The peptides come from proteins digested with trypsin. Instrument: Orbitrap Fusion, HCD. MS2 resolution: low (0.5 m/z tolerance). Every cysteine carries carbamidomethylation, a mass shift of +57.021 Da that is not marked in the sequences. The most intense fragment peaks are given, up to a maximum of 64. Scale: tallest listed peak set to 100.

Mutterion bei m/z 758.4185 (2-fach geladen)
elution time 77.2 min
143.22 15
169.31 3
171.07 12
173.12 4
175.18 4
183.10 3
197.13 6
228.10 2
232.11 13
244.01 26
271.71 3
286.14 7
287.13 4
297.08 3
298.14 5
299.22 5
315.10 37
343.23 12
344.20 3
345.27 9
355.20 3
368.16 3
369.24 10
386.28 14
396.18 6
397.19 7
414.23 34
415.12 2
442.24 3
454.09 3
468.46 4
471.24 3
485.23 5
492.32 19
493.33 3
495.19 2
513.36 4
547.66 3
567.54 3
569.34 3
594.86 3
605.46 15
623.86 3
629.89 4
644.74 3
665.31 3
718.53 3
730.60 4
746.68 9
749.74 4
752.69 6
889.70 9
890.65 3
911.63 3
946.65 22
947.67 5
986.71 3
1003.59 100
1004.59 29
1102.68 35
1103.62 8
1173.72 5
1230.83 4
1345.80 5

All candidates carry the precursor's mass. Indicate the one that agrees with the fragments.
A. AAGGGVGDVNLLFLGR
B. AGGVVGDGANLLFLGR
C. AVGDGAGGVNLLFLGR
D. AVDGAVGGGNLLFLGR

D, that is, AVDGAVGGGNLLFLGR.

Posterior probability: 99%
Assignments:
143.22  a2+
171.07  b2+
175.18  y1+
232.11  y2+
286.14  b3+
343.23  b4+
345.27  y3+
386.28  a5+
396.18  b5-H2O+
397.19  b5-NH3+
414.23  b5+
415.12  b5+ isotope
485.23  a6+
492.32  y4+
493.33  y4+ isotope
513.36  b6+
605.46  y5+
718.53  y6+
889.70  y8+
890.65  y8+ isotope
911.63  b11+
946.65  y9+
947.67  y9+ isotope
1003.59  y10+
1004.59  y10+ isotope
1102.68  y11+
1103.62  y11+ isotope
1173.72  y12+
1230.83  y13+
1345.80  y14+